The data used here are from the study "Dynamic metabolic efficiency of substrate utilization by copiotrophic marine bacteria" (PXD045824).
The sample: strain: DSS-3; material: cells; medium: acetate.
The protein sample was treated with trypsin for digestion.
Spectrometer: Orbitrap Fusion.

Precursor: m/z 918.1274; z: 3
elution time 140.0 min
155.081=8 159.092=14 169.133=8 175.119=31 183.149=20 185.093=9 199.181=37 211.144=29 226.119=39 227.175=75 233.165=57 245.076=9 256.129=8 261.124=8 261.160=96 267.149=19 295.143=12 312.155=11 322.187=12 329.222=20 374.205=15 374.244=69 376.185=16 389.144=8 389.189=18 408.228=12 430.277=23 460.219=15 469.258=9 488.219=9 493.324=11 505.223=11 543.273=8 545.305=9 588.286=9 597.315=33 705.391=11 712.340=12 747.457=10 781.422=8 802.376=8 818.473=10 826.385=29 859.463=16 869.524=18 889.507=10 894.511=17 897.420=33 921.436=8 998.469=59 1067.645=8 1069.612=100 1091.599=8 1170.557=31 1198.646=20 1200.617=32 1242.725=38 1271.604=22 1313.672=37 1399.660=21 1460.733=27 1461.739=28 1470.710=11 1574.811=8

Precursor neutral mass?
From (m/z − 1.00728) × 3 we get 2751.360 Da.

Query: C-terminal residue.
Arginine, symbol R.

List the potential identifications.
ILFFPLYPQYAGATTATANDQFFR
Confidence: confident

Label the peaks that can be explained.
[(175.12, "y1"), (199.18, "a2"), (227.18, "b2"), (322.19, "y2"), (374.21, "int. PLY"), (374.24, "b3"), (408.23, "int. LFF"), (460.22, "int. PQYA"), (469.26, "y3"), (597.32, "y4"), (712.34, "y5"), (826.39, "y6"), (894.51, "b7"), (897.42, "y7"), (998.47, "y8"), (1170.56, "y10"), (1271.60, "y11"), (1399.66, "y13"), (1470.71, "y14")]